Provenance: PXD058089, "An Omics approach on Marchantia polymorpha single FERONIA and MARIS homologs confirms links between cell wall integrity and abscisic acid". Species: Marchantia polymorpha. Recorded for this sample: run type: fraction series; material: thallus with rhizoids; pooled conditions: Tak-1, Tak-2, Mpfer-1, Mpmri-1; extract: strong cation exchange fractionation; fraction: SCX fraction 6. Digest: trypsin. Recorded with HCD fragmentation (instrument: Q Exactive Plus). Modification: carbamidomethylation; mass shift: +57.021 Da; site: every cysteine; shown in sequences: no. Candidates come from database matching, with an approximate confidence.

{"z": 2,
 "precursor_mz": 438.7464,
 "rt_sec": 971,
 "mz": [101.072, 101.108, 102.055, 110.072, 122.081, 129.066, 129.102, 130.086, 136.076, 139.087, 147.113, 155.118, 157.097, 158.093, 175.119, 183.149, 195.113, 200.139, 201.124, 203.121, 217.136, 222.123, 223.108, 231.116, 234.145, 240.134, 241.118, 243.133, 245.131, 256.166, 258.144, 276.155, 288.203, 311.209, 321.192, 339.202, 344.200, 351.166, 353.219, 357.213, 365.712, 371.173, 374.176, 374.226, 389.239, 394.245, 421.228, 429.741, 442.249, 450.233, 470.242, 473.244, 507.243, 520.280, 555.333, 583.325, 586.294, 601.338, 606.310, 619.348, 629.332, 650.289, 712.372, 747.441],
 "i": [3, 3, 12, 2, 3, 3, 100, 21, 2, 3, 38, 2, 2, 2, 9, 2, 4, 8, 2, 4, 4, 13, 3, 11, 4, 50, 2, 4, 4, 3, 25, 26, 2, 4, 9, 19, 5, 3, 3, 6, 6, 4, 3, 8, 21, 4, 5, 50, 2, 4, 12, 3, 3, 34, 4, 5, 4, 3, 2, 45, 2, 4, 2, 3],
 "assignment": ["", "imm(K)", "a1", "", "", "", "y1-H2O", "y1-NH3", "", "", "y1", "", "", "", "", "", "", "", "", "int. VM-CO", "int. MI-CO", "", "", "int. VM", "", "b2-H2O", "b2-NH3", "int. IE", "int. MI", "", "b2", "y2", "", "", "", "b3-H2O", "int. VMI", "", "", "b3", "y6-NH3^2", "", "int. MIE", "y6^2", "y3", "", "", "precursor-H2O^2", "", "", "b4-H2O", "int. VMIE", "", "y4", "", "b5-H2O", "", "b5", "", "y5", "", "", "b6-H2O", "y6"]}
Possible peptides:
1. EKVMIEK [possible, 50%]
2. EKVMLEK [possible, 50%]
Leucine and isoleucine cannot be told apart here.
Observed mass: 875.478 Da